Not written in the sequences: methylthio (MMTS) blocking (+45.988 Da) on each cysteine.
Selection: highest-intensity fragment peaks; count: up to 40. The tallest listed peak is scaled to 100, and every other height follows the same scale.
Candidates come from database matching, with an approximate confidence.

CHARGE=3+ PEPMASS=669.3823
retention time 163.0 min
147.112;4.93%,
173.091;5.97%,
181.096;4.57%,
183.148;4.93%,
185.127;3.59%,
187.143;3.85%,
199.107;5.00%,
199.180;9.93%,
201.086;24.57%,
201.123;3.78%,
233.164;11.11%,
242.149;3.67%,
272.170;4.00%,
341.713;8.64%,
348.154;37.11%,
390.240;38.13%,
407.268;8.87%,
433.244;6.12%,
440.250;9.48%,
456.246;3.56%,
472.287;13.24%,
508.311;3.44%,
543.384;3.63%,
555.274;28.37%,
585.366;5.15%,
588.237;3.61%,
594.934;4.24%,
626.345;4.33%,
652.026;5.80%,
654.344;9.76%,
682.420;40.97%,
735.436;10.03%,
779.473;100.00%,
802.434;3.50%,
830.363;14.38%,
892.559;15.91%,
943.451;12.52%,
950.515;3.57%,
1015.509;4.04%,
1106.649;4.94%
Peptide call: AEFIPTIQDVLPPISIPR
Probability correct: 0.99
Mods: none
Formula: C94H152N22O26
Matched intensity: 76%
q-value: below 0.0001
Taxon: Saccharomyces cerevisiae
Neutral mass: 2005.125 Da
Order not fixed by the main ion series: A1-E2, I4-Q8, S15-I16, P17-R18
Matched peaks:
  173.091 a2
  181.096 internal-PT-H2O
  199.107 internal-PT
  201.086 b2
  201.123 internal-IS
  242.149 internal-IQ
  272.170 y2
  341.713 y6 2+
  348.154 b3
  390.240 y7 2+
  440.250 internal-PTIQ
  456.246 internal-IQDV
  472.287 y4
  508.311 internal-PPISI
  555.274 internal-PTIQD
  585.366 y5
  654.344 internal-PTIQDV
  682.420 y6
  779.473 y7
  892.559 y8
  1015.509 b9
  1106.649 y10
Likely co-fragmented peptide: SYEHAIELISQGALSFLK/3 at m/z 669.36, with y1 147.112, b5 588.237, y7 735.436, b7 830.363, b8 943.451

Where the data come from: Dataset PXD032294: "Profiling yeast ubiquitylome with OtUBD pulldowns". The sample analysed here came from Saccharomyces cerevisiae. Recorded for this sample: material: whole cell lysate, affinity pulldown eluate; medium: YPD; time: mid-exponential phase. Protease: trypsin. These spectra were measured on Q Exactive.